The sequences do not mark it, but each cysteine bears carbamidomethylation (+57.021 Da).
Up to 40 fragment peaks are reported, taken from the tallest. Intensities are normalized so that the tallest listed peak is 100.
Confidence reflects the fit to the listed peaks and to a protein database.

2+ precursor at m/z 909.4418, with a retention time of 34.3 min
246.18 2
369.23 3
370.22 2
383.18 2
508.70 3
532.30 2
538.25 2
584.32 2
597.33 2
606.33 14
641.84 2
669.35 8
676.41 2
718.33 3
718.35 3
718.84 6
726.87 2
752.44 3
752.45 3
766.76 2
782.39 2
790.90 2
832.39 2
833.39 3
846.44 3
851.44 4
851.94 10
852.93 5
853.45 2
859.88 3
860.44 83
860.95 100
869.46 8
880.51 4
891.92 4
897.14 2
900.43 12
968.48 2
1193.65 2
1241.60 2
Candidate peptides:
1. GPLDGS[Phospho]PYAQVQRPPR, probability 0.90
Formula: C76H121N24O26P
Error: +3.8 ppm
Explained intensity: 73%
Backbone bonds with an ion: 6 of 15
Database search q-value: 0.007
Protein match: Tensin-2 (TNS2, Q63HR2)
Residues: 476-491
Species: Homo sapiens
Neutral mass: 1816.869 Da
Annotation:
ion	m/z
prec-H3PO4 2+ M+1	860.95
prec-H3PO4 2+	860.44
y10 2+	606.33
prec-H2O 2+	900.43
y12-H3PO4 2+	669.35
y7	880.51
y12 2+	718.35
y6	752.45
y3	369.23
y13-H3PO4 2+	726.87
y14 2+	832.39

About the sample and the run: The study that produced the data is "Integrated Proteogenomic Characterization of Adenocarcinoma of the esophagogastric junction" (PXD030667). The sample was sourced from Homo sapiens. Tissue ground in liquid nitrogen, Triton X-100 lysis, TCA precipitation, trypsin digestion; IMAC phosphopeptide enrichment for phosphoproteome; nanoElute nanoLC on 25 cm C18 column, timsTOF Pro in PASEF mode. Protein cleavage by trypsin.